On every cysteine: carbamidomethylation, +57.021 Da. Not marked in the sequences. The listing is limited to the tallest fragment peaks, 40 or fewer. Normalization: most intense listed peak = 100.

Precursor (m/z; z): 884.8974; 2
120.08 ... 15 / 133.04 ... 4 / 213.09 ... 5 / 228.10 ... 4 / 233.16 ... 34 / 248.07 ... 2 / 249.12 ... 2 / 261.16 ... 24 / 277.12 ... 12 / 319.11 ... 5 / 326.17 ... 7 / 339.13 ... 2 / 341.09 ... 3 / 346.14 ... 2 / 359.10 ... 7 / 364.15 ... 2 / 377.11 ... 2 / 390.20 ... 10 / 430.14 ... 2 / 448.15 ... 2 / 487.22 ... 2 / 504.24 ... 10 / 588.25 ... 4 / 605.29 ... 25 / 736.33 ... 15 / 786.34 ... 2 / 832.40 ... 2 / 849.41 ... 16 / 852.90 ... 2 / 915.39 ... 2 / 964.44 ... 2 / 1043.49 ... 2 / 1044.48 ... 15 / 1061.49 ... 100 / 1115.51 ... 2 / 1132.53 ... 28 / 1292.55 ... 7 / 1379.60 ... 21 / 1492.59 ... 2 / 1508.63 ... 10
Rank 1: IFESCAPDLMTNNEK [0.99]
Modified residues: only the fixed ones
Bond coverage: 11 of 14
Protein match: Aminoacyl tRNA synthase complex-interacting multifunctional protein 1 (LOC113497977, A0A7E5VZ77)
Order taken from the database: I1-F2, N13-K15
What each peak is: [(504.24, "y(4)"), (605.29, "y(5)"), (736.33, "y(6)"), (849.41, "y(7)"), (964.44, "y(8)"), (1061.49, "y(9)"), (1132.53, "y(10)"), (1292.55, "y(11)"), (1508.63, "y(13)"), (261.16, "b(2)"), (390.20, "b(3)"), (1379.60, "b(12)"), (487.22, "y(4)-NH3"), (832.40, "y(7)-NH3"), (1043.49, "y(9)-H2O"), (1044.48, "y(9)-NH3"), (1115.51, "y(10)-NH3"), (233.16, "a(2)"), (213.09, "internal PD"), (248.07, "internal SC"), (249.12, "internal FE-CO"), (277.12, "internal FE"), (319.11, "internal SCA"), (326.17, "internal PDL"), (346.14, "internal FES-H2O"), (359.10, "internal ESC-H2O"), (364.15, "internal FES"), (377.11, "internal ESC"), (448.15, "internal ESCA"), (120.08, "immonium F"), (133.04, "immonium C(cam)")]

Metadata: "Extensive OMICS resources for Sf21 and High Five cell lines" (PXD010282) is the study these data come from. Species listed for the study: Spodoptera frugiperda and Trichoplusia ni. The sample: strain: High Five; material: cells; extract: tryptic peptides, high pH reversed-phase prefractionated; method: MaxQuant Andromeda peak list, HCD FTMS. The sample was digested using trypsin. These are deconvoluted peaks, so an ion of higher charge, the precursor included, can appear at its 1+ m/z.